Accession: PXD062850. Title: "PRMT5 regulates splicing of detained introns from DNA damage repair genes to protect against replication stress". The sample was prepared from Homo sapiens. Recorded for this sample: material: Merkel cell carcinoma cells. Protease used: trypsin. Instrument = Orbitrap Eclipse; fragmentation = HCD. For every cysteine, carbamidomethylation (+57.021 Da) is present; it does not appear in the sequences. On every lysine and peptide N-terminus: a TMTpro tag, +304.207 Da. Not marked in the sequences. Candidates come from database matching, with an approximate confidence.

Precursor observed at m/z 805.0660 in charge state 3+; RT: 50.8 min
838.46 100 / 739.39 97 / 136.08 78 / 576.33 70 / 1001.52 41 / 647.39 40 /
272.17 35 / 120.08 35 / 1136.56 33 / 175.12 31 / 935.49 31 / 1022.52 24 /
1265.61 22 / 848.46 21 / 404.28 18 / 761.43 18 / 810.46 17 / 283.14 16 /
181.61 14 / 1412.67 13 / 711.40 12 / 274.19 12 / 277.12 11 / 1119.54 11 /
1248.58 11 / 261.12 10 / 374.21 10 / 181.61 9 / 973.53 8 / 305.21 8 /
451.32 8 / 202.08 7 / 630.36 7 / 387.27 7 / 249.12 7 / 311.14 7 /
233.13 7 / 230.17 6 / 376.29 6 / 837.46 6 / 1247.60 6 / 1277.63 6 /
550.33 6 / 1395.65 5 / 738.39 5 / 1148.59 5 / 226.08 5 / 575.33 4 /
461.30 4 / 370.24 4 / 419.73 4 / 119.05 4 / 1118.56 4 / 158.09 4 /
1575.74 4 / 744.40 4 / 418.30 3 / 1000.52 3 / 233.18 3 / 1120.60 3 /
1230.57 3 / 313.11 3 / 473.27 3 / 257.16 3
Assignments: 175.12 y(1) +R, 274.19 y(2) +V, 387.27 y(3) +L, 550.33 y(4) +Y, 647.39 y(5) +P, 761.43 y(6) +N, 848.46 y(7) +S, 935.49 y(8) +S, 1022.52 y(9) +S, 1136.56 y(10) +N, 1265.61 y(11) +E, 1412.67 y(12) +F, 1575.74 y(13) +Y, 404.28 b(1) +V, 461.30 b(2) +G, 576.33 b(3) +D, 739.39 b(4) +Y, 838.46 b(5) +V, 1001.52 b(6) +Y, 1148.59 b(7) +F, 1277.63 b(8) +E, 158.09 y(1)-NH3, 257.16 y(2)-NH3, 370.24 y(3)-NH3, 630.36 y(5)-NH3, 744.40 y(6)-NH3, 1118.56 y(10)-H2O, 1119.54 y(10)-NH3, 1247.60 y(11)-H2O, 1248.58 y(11)-NH3, 1395.65 y(12)-NH3, 376.29 a(1), 711.40 a(4), 810.46 a(5), 973.53 a(6), 1120.60 a(7), 202.08 int. NS, 233.13 int. PY-CO, 249.12 int. FE-CO, 261.12 int. PY, 277.12 int. FE, 283.14 int. YF-CO, 311.14 int. YF, 374.21 int. PYL, 473.27 int. PYLV, 120.08 imm(F), 136.08 imm(Y), 305.21 cleaved tag
Best candidate: VGDYVYFENSSSNPYLVR (almost certain, 99%)
PTMs: only the fixed ones | Monoisotopic mass: 2412.1922 Da | Precursor mass error: -6.6 ppm | Cleavages seen: 17 of 17 | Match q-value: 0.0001 | Protein match: Metastasis-associated protein MTA2 (MTA2, O94776) | Location: 8-25